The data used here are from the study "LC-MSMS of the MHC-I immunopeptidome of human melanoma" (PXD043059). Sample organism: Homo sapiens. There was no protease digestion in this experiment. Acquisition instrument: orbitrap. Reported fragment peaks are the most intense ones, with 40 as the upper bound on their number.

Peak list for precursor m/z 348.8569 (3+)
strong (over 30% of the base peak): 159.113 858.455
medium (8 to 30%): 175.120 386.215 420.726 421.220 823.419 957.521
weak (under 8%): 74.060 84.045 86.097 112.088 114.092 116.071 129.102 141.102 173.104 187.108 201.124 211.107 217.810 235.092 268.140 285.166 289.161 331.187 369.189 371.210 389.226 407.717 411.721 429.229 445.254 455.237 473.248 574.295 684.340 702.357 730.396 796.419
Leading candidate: SVQRSTPNR
Match confidence: near certain
Mods: none
Calculated monoisotopic mass: 1043.5472 Da
Precursor error: +1.6 ppm
Matched intensity: 80%
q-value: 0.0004
Residues whose order the peaks leave open: S5-T6
Matched peaks:
74.060: imm T
84.045: imm Q-17
112.088: imm R-17
159.113: a2
175.120: y1
187.108: b2
285.166: internal-QR
289.161: y2
369.189: y3-17
386.215: y3
420.726: y7-18(2+)
421.220: y7-17(2+)
473.248: internal-QRST
574.295: y5
730.396: y6
858.455: y7
957.521: y8